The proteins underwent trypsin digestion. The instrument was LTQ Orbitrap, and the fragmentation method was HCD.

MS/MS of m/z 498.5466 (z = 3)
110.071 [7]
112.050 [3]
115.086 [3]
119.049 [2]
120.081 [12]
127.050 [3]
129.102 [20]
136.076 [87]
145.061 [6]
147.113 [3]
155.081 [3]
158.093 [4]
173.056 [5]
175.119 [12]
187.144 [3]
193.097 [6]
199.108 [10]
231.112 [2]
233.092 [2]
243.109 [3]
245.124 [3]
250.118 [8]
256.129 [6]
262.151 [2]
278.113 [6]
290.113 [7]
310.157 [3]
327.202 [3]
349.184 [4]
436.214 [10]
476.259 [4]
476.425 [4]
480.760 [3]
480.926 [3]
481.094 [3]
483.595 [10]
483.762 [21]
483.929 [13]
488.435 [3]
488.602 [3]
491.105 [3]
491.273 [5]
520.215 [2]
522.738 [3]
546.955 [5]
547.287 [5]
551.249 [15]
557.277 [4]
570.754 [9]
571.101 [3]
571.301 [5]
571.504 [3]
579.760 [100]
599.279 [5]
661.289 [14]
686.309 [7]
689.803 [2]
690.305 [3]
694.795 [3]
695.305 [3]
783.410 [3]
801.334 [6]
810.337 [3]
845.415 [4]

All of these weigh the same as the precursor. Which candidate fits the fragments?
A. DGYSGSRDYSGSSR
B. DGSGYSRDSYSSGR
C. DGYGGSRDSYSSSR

Answer C: DGYGGSRDSYSSSR. Matched b and y ion counts: 7 for A, 4 for B and 13 for C.

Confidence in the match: 99%
Matched peaks: 136.076 -> imm Y, 145.061 -> a2, 158.093 -> y1-17, 173.056 -> b2, 175.119 -> y1, 245.124 -> y2-17, 262.151 -> y2, 278.113 -> int GYG, 349.184 -> y3, 436.214 -> y4, 522.738 -> y9^2, 551.249 -> y10^2, 570.754 -> y11-18^2, 579.760 -> y11^2, 599.279 -> y5, 661.289 -> y12^2, 686.309 -> y6, 689.803 -> y13^2, 690.305 -> y13^2 iso1, 801.334 -> y7